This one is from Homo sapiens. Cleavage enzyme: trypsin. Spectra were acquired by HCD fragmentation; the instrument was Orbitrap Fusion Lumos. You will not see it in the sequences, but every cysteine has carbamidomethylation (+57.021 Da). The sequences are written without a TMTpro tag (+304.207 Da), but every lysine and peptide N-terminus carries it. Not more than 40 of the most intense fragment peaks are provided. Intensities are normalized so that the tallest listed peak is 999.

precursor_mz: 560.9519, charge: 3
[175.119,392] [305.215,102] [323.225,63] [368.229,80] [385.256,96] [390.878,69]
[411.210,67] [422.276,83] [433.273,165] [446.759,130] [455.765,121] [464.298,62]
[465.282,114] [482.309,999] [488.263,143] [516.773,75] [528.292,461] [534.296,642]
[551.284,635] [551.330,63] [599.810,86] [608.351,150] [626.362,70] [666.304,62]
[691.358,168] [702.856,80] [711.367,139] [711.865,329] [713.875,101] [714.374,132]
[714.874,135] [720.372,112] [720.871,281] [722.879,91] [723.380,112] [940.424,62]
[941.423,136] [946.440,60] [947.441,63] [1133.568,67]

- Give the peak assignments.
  [(175.119, "y1"), (305.215, "tag ion"), (368.229, "y3-NH3"), (385.256, "y3"), (433.273, "b1"), (446.759, "y8-H3PO4 2+"), (464.298, "y4-H2O"), (465.282, "y4-NH3"), (482.309, "y4"), (488.263, "b5 2+"), (516.773, "b6 2+"), (528.292, "parent-H3PO4 3+"), (551.284, "b7-H3PO4 2+"), (551.330, "y5-H3PO4"), (599.810, "b8-H3PO4 2+"), (608.351, "y6-H3PO4"), (691.358, "b3")]

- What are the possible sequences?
  QEEQRGS(+79.97)PPLR (99%)